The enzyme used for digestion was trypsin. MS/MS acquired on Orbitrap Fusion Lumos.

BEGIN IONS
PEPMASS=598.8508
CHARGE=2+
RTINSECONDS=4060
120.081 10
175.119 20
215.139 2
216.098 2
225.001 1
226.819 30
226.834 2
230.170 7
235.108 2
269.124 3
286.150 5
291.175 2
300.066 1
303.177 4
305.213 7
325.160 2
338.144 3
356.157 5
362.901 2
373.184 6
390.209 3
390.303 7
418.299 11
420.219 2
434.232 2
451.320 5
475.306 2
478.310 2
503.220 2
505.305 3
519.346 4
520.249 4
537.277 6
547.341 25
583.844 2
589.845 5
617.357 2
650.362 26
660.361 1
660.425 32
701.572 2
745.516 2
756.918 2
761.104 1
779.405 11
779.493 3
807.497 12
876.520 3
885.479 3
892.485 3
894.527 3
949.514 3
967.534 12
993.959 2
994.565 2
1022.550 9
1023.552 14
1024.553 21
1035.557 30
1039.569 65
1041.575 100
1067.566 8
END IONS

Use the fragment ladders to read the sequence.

The precursor has m/z 598.8508 and charge 2+, which gives a neutral mass of 1195.687 Da.

Start at 19.018 (water plus a proton) and follow the y series from the C-terminus:
y1 175.119: +156.101 = R
y2 303.177: +128.058 = Q
y3 390.209: +87.032 = S
y4 537.277: +147.068 = F
y5 650.362: +113.085 = L/I
y6 779.405: +129.043 = E
Step from the final y ion to the whole peptide (MH+): 417.29 = L/I with the terminal +304.21

Beginning at a proton (1.007), read the b ions from the N-terminus:
b1 418.299: +417.292 = L/I with the terminal +304.21
b2 547.341: +129.042 = E
b3 660.425: +113.084 = L/I
b4 807.497: +147.072 = F
b5 894.527: +87.030 = S
Whole peptide (MH+, less water) minus the last b ion: 284.16 = tentatively Q + R, order unknown

Result: [+304.2071]-IEIFSQR, 1195.689 Da (calculated). Note that the steps do not separate L from I.

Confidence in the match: high, 99%
Peak labels: {"120.081": "immonium F", "175.119": "y(1)", "286.150": "y(2)-NH3", "303.177": "y(2)", "305.213": "cleaved tag", "373.184": "y(3)-NH3", "390.209": "y(3)", "390.303": "a(1)", "418.299": "b(1)", "519.346": "a(2)", "520.249": "y(4)-NH3", "537.277": "y(4)", "547.341": "b(2)", "589.845": "precursor-H2O 2+", "650.362": "y(5)", "660.425": "b(3)", "779.405": "y(6)", "779.493": "a(4)", "807.497": "b(4)", "876.520": "b(5)-H2O", "894.527": "b(5)"}